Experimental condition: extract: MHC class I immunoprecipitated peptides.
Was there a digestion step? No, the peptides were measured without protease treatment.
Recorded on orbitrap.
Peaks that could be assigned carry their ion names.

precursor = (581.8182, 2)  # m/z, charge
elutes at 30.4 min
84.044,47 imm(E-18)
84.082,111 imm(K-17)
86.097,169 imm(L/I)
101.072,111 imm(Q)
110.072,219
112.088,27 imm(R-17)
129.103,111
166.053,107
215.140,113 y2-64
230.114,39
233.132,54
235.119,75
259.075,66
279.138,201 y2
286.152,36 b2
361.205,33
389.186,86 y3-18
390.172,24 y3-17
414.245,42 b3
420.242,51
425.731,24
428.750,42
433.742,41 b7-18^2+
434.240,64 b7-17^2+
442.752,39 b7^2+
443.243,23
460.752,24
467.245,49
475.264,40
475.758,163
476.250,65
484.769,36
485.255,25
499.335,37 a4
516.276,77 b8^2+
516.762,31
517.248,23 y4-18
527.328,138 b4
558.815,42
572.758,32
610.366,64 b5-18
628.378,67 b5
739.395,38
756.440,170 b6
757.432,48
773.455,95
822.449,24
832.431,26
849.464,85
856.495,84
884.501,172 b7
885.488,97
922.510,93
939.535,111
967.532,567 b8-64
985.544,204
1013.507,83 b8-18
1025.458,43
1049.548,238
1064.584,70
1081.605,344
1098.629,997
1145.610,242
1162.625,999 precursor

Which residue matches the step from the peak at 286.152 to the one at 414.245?
The gap equals 128.093 and corresponds to lysine (K), which has a residue mass of 128.095.

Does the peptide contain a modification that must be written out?
Yes. Modification(s): oxidation on M8.

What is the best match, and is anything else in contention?
REKLTQQM(ox)I
Conf.: almost certain, 99%

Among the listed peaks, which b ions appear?
b2, b3, b4, b5, b6, b7 and b8.

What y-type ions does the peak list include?
y2.

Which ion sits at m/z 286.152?
Peak at m/z 286.152, assigned b2: the first 2 residues (RE), charge 1+.

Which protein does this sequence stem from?
Rho-associated protein kinase 2 (ROCK2, O75116), residues 1074 to 1082.